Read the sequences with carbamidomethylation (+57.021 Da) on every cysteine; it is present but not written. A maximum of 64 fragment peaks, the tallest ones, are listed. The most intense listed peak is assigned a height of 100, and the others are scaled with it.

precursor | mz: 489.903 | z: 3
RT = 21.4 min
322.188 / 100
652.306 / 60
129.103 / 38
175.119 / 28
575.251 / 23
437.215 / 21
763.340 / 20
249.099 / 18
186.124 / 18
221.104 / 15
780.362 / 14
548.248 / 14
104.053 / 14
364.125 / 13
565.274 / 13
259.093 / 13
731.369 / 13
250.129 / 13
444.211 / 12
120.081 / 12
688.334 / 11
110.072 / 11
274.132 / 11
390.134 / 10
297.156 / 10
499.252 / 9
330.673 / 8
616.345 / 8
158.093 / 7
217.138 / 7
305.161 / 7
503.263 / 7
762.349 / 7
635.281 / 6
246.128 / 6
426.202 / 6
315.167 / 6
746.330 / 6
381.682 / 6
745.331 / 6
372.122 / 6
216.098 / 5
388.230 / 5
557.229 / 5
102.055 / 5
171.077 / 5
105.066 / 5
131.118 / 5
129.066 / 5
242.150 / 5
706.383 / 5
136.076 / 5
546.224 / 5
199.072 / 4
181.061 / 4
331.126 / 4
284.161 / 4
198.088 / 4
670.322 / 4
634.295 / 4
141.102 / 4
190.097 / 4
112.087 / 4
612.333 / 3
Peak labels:
- y1, 175.119
- y2, 322.188
- y3, 437.215
- y4, 565.274
- y5, 652.306
- y6, 780.362
- b2, 186.124
- b3, 315.167
- b4, 444.211
- b5, 575.251
- b6, 688.334
- y1-NH3, 158.093
- y2-NH3, 305.161
- y4-NH3, 548.248
- y4-H2O^2+, 274.132
- y5-H2O, 634.295
- y5-NH3, 635.281
- y6-H2O, 762.349
- y6-NH3, 763.340
- y6-H2O^2+, 381.682
- b3-H2O, 297.156
- b4-H2O, 426.202
- b6-H2O, 670.322
- int QS-H2O, 198.088
- int QS, 216.098
- int LQ, 242.150
- int EE, 259.093
- int SQD, 331.126
- int EEM-H2O, 372.122
- int EEM, 390.134
- immonium E, 102.055
- immonium M, 104.053
- immonium R-NH3, 112.087
- immonium F, 120.081
Candidate: GKEEMLQSQDFR
Estimated probability: 99%
Theoretical neutral mass: 1466.6824 Da
Precursor neutral mass: 1466.687 Da
Stretches of unproven order: G1-K2

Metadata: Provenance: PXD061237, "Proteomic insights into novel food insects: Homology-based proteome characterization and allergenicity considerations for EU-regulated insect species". The peptides come from proteins digested with trypsin. MS used: Q Exactive HF.